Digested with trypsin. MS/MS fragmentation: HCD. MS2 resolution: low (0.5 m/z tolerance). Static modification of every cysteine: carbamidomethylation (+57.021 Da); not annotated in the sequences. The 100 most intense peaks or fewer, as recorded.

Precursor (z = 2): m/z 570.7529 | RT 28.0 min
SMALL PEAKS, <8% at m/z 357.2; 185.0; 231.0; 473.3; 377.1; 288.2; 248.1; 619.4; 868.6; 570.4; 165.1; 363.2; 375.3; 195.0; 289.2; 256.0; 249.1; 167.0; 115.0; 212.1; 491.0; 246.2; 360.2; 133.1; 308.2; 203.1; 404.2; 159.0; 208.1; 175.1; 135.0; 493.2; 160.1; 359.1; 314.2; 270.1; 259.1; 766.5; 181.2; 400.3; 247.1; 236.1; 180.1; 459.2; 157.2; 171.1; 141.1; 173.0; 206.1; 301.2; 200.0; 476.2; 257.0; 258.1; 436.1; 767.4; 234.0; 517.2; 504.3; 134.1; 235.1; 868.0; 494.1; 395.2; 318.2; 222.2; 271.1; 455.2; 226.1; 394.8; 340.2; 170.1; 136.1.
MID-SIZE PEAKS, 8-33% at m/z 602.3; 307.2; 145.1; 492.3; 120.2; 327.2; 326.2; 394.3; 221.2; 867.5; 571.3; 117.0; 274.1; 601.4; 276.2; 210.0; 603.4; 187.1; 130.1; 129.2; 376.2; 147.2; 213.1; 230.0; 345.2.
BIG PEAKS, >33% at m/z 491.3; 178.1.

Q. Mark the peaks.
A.
ion	m/z
y1	147.2
y2	307.2
y3	394.3
y4	491.3
y5	619.4
y7	867.5
b2	145.1
b3	274.1
b4	375.3
y1-18	129.2
y1-17	130.1
y3-18	376.2
y4-18	473.3
y5-18	601.4
y5-17	602.3
b4-18	357.2
b5-18	504.3
a2	117.0
a3	246.2
immonium F	120.2
y4 M+1	492.3
y5-17 M+1	603.4

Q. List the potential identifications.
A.
- SGETFQPSCK (99%)

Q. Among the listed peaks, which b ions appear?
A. b2, b3 and b4.